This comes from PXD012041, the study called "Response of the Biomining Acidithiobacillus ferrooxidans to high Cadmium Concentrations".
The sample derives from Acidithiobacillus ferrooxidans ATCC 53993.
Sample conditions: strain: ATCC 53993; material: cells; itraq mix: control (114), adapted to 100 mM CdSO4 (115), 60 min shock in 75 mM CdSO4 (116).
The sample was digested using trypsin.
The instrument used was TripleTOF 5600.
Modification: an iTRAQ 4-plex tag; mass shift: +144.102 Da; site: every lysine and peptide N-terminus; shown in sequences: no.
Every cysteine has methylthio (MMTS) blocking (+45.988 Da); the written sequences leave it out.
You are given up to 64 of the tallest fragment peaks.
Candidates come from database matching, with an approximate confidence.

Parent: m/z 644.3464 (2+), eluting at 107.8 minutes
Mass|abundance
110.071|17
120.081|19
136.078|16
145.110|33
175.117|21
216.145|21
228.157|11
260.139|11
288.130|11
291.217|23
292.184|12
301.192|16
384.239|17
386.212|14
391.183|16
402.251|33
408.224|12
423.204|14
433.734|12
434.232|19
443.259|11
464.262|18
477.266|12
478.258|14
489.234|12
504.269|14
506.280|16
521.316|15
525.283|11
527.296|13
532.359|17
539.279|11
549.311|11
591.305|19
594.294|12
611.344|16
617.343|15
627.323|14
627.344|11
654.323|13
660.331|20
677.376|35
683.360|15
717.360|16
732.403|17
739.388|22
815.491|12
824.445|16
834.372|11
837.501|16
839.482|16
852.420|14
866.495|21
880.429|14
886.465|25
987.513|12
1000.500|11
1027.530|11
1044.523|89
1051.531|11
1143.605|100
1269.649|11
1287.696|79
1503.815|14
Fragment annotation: 120.081 is imm. F, 145.110 is whole tag, 175.117 is y1+, 384.239 is b3-H2O+, 402.251 is b3+, 423.204 is int(FQF), 464.262 is y4+, 549.311 is b4+, 594.294 is y5-NH3+, 677.376 is b5+, 739.388 is y6+, 824.445 is b6+, 886.465 is y7+, 987.513 is y8+, 1044.523 is y9+, 1287.696 is p+
Top hit: VGTFQFFAAR
Match probability: 99%
Modifications: only the fixed ones
Molecular formula: C59[13C]3H90N15[15N]O14
Cleavages seen: 7 of 9
From protein: Protein nucleotidyltransferase YdiU (ydiU, A0A2W1K6Q3)